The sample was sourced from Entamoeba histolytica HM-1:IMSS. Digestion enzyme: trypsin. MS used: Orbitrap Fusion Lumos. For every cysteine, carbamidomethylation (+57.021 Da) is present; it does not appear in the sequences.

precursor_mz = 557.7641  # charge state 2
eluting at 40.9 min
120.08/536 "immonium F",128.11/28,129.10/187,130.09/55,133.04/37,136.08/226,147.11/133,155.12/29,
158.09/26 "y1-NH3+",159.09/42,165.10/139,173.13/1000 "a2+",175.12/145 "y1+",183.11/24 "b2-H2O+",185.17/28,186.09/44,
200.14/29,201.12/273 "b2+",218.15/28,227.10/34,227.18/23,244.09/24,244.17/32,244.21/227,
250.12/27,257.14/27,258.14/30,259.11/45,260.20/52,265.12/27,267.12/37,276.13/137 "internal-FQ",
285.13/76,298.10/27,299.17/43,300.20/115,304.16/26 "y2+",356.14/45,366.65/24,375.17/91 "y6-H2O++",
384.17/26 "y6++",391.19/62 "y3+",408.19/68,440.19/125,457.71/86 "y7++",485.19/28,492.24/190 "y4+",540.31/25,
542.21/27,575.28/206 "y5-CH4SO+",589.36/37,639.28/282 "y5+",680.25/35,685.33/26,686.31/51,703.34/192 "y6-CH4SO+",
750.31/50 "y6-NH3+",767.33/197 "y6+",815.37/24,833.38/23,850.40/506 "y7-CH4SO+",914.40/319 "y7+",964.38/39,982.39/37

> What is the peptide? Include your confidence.
SIFQM[Oxidation]TSER (confidence 99%)

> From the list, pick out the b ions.
b2.

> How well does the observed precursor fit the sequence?
Referenced to the computed m/z of 557.7635, the error is +1.1 ppm.

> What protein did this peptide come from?
UDP-N-acetylglucosamine diphosphorylase (EHI_039830, C4MA87), residues 63 to 71; number of other genes with the same peptide: 1.